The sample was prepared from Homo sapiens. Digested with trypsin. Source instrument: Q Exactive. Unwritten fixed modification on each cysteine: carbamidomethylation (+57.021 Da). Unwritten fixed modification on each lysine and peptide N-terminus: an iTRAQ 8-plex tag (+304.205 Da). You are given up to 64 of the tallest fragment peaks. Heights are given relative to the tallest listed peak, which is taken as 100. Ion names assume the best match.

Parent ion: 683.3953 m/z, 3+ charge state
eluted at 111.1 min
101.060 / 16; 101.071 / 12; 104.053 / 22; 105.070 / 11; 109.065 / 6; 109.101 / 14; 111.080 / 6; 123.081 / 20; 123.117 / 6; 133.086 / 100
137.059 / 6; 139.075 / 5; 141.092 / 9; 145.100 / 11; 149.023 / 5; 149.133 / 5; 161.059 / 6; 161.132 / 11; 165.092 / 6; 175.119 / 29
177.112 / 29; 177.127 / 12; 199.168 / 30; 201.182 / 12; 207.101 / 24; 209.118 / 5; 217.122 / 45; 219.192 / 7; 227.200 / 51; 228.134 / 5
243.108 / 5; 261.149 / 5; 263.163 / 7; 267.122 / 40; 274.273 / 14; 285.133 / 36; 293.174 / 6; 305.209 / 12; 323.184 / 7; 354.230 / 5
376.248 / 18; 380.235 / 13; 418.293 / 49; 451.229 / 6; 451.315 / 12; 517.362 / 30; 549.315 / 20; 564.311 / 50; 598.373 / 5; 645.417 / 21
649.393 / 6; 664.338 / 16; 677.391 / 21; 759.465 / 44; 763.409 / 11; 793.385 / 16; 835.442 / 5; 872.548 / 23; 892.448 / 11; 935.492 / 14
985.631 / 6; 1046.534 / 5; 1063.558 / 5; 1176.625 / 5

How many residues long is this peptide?
Residues: 15.

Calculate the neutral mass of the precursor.
2047.164 Da = 3 × (m/z − 1.00728).

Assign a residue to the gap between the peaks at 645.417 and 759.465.
The gap comes to 114.048. The residue that fits is asparagine (N), residue mass 114.043.

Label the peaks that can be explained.
101.071 immonium Q, 175.119 y1, 418.293 b1, 517.362 b2, 549.315 y4, 645.417 b3, 664.338 y5, 677.391 prec-H2O+++, 759.465 b4, 763.409 y6, 872.548 b5, 935.492 y8, 985.631 b6, 1046.534 y9-NH3, 1063.558 y9, 1176.625 y10

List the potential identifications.
1. LVQNIIQTAVDQFVR	almost certain, 99%

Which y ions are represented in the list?
y1, y4, y5, y6, y8, y9 and y10.

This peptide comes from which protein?
A-kinase anchor protein 12 (AKAP12, Q02952), residues 1549 to 1563.